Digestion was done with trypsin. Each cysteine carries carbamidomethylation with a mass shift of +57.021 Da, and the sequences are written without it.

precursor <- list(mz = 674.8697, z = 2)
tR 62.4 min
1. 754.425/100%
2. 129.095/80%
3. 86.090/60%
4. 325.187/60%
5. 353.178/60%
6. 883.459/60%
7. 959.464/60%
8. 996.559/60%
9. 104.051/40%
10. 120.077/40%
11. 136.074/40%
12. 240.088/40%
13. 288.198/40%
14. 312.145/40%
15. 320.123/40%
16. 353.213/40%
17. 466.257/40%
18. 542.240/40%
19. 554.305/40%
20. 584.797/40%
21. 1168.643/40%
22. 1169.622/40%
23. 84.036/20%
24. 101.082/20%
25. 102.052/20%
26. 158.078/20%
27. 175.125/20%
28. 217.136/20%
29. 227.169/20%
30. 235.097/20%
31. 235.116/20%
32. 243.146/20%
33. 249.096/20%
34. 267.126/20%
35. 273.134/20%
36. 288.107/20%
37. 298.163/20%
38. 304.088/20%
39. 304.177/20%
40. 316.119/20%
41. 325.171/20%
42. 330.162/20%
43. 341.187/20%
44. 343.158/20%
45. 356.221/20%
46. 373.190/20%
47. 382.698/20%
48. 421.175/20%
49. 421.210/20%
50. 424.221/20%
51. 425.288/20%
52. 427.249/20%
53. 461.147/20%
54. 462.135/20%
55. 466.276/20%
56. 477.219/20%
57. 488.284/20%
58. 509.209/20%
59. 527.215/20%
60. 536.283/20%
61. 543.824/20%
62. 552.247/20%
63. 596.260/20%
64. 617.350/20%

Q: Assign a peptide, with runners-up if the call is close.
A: (pyro)-QQILESLEHLR [near certain]

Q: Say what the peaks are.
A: y2 at 288.198, a3 at 325.187, int(LES) at 330.162, b3 at 353.178, b4 at 466.257, y4-H2O at 536.283, y4 at 554.305, y6 at 754.425, y7 at 883.459, y8 at 996.559

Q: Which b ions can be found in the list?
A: b3 and b4.

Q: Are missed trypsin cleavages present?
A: No, none.

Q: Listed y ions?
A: y2, y4, y6, y7 and y8.

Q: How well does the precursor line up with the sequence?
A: Error in ppm: +7.5 (calculated m/z 674.8646).